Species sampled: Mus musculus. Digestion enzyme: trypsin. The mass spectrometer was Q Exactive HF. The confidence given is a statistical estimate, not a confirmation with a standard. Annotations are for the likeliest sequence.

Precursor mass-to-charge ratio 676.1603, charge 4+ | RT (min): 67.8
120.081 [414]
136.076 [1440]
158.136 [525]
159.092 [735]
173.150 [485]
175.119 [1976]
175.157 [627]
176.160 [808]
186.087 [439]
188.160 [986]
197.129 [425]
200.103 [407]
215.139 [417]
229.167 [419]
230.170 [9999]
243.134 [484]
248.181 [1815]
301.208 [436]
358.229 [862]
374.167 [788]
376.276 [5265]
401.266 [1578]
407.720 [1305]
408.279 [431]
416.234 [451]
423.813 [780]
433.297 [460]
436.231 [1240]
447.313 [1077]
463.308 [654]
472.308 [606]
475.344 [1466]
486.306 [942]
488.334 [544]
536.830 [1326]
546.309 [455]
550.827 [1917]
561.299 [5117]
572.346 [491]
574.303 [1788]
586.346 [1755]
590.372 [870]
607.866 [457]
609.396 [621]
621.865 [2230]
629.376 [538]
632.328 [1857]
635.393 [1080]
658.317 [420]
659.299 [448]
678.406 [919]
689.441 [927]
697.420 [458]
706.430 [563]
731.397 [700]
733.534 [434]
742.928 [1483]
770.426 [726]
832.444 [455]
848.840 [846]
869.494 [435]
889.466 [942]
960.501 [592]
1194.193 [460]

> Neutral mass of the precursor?
Using (m/z − 1.00728) × 4, the mass is 2700.612 Da.

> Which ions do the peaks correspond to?
376.276 -> y1 +K[TMT6plex] | 733.534 -> y2 +K[TMT6plex] | 423.813 -> y3²⁺ +L | 488.334 -> y4²⁺ +E | 609.396 -> y6²⁺ +LE | 358.229 -> b1 +[TMT6plex]-Q | 486.306 -> b4²⁺ +K[TMT6plex]QQ | 550.827 -> b5²⁺ +E | 586.346 -> b6²⁺ +A | 621.865 -> b7²⁺ +A | 678.406 -> b8²⁺ +L | 742.928 -> b9²⁺ +E | 230.170 -> intact tag

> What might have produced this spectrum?
  [TMT6plex]-QK[TMT6plex]QQEAALELEELK[TMT6plex]K[TMT6plex] (secure)

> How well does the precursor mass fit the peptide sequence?
The error is -2.8 ppm, given a calculated m/z of 676.1622.

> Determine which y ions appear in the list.
y1, y2, y3, y4 and y6.

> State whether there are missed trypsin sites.
Uncut after K2 and K14; total 2.

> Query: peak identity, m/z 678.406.
Ion: b8²⁺. m/z: 678.406. Corresponds to the first 8 residues (QKQQEAAL), charge 2+.